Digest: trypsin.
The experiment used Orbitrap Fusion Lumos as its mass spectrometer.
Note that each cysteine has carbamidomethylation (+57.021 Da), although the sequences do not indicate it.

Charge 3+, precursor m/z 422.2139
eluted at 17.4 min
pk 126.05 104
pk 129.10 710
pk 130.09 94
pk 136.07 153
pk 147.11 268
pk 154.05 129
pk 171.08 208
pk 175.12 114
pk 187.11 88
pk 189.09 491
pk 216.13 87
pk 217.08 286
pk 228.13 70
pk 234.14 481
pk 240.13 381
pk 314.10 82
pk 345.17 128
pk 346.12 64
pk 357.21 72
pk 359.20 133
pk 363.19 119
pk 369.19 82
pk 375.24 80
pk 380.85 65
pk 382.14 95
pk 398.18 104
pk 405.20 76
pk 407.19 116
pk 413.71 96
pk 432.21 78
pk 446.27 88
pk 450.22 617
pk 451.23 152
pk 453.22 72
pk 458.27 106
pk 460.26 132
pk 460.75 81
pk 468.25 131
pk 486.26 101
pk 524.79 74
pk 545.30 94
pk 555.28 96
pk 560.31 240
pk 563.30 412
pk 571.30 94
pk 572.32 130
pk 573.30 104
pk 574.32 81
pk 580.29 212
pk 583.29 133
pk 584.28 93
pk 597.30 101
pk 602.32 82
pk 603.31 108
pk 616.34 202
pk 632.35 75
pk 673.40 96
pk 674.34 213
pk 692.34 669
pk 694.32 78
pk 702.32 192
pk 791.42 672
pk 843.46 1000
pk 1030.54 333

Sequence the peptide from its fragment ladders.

Precursor record: m/z 422.2139 | charge 3+ | neutral mass 1263.620 Da.

y ladder from the C-terminus, baseline water + proton = 19.018:
y1 147.11: +128.09 = K
y2 234.14: +87.03 = S
y3 363.19: +129.05 = E
y4 450.22: +87.03 = S
y5 563.30: +113.08 = L/I
y6 692.34: +129.04 = E
y7 791.42: +99.08 = V
From the last y ion up to MH+: 473.21 = a gap of unknown composition

b series, reading in from the N-terminus, initial value a proton (1.007):
b2 217.08: +216.07 = a gap consistent with D + T, or E + S
b3 346.12: +129.04 = E
b5 573.30: +227.18 = a gap consistent with K + V

Joining the ladders at b 346.12 and y 791.42: 128.09 = K

Partial sequence: [gap 216.07]EKVELSESK. L = Leu or Ile.

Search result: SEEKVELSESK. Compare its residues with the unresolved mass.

SE accounts for the 216.07 gap (calc. 216.075).
The whole peptide comes to 1263.619 Da, against 1263.620 measured.

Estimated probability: 99%
Peak identities: 129.10 = y1-H2O+, 130.09 = y1-NH3+, 147.11 = y1+, 189.09 = a2+, 216.13 = y2-H2O+, 217.08 = b2+, 234.14 = y2+, 345.17 = y3-H2O+, 346.12 = b3+, 357.21 = EKV internal, 363.19 = y3+, 432.21 = y4-H2O+, 450.22 = y4+, 460.26 = y8++, 524.79 = y9++, 555.28 = b5-H2O+, 563.30 = y5+, 573.30 = b5+, 580.29 = y10-H2O++, 674.34 = y6-H2O+, 692.34 = y6+, 702.32 = b6+, 791.42 = y7+, 1030.54 = y9-H2O+